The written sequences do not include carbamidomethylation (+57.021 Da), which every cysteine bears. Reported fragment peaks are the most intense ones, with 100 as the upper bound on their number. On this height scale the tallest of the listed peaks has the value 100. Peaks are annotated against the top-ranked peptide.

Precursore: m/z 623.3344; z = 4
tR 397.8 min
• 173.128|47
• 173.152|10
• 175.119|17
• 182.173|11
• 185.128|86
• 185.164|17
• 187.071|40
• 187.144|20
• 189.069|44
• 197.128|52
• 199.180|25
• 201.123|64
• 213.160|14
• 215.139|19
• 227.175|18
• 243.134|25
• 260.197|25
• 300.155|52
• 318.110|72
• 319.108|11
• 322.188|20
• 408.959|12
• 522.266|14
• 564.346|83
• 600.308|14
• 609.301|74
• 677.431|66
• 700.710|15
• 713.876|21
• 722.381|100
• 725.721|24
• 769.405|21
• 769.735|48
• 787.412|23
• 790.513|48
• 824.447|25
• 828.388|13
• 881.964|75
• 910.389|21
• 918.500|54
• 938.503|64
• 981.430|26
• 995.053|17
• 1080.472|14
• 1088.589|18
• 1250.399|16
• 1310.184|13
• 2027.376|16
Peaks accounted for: 260.197 = y2 +LK; 824.447 = y14^2; 881.964 = y15^2 +D; 938.503 = y16^2 +I; 995.053 = y17^2 +I; 725.721 = y19^3 +GE; 769.405 = y20^3 +M; 185.128 = b2 +AL; 300.155 = internal-GEI; 318.110 = internal-MGE; 769.735 = y20^3 13C
Putative peptide: ALMGEIIDGKDLLDKDDFLQLK, 90%
Modifications: none; Theoretical neutral mass: 2489.3087 Da; Share of listed intensity explained: 31%; Bond coverage: 7 of 21

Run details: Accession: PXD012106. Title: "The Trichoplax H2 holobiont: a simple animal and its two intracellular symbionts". Organism(s): Trichoplax sp. H2. The sample: material: whole animals. For digestion, trypsin was used. Which instrument and fragmentation? Q Exactive and HCD.